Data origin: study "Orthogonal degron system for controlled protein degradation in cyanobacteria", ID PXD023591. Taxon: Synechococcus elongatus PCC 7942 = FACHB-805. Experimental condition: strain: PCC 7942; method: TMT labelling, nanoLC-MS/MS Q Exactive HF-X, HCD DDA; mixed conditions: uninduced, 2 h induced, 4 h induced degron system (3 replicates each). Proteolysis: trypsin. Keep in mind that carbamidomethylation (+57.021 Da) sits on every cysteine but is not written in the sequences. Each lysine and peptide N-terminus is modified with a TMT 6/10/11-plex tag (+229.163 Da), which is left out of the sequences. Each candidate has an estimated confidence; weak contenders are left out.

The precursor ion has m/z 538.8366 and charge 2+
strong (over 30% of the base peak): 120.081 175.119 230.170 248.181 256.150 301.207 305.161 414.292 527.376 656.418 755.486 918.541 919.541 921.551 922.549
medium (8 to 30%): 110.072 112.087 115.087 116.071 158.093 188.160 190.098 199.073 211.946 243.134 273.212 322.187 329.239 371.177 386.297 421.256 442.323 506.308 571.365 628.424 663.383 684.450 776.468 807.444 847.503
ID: AILEVFR
Conf.: firm, 99%
PTMs: only the fixed ones
Elemental formula: C48[13C]4H86N11[15N]O12
Source protein: Ferredoxin--nitrite reductase (nirA, P39661)
Position in protein: 251-257
Taxon: Synechococcus elongatus
Interpreted peaks: 112.087: immonium R-NH3, 120.081: immonium F, 158.093: y1-NH3, 175.119: y1, 230.170: intact tag, 243.134: int. LE, 273.212: a1, 301.207: b1, 305.161: y2-NH3, 322.187: y2, 386.297: a2, 414.292: b2, 421.256: y3, 527.376: b3, 628.424: a4, 656.418: b4, 663.383: y5, 755.486: b5, 776.468: y6